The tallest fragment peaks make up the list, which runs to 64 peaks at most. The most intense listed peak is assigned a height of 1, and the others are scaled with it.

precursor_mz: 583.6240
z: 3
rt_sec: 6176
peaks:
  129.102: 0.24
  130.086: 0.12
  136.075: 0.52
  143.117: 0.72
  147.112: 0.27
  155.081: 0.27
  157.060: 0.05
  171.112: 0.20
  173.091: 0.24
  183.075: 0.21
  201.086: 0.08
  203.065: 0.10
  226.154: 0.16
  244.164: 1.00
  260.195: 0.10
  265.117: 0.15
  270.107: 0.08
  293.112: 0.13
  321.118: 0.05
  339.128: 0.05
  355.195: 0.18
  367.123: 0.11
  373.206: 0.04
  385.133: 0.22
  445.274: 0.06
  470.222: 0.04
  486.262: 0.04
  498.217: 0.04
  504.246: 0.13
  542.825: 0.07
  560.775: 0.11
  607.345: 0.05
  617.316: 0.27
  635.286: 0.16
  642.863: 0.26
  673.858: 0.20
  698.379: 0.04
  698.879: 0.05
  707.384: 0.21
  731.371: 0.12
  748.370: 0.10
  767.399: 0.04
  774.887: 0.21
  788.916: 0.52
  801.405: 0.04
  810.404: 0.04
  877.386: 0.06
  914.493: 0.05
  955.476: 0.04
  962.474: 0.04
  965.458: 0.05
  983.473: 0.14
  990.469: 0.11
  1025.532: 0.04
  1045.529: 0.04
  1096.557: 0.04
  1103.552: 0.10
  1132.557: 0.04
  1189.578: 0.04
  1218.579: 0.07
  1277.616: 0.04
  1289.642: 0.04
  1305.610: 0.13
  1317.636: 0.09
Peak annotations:
mz,ion
129.10,y1-H2O
130.09,y1-NH3
147.11,y1
173.09,a2
183.08,b2-H2O
201.09,b2
203.07,internal SD
226.15,y2-H2O
244.16,y2
270.11,b3-H2O
355.20,y3-H2O
373.21,y3
385.13,b4-H2O
486.26,internal LRSE
498.22,b5-H2O
504.25,y4
560.78,y9 2+
617.32,y10 2+
635.29,y5
673.86,y11 2+
731.37,y12 2+
748.37,y6
767.40,b7-H2O
774.89,y13 2+
801.41,y14-H2O 2+
810.40,y14 2+
983.47,b9-H2O
1096.56,b10-H2O
What it could be:
#1 EASDLLRSELMMEPK (0.99)
Mods: none; Calculated monoisotopic mass: 1747.8485 Da; Precursor mass error: +1.0 ppm; Share of listed intensity explained: 50%; Backbone bonds with an ion: 12 of 14; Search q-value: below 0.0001; Protein match: EF-hand domain-containing protein (A0A671W847); Species: Sparus aurata

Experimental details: The sample material stems from Sparus aurata. Sample details: material: skin mucus; treatment: hypoxia. Digestion of the proteins employed trypsin. The spectra were recorded on Q Exactive.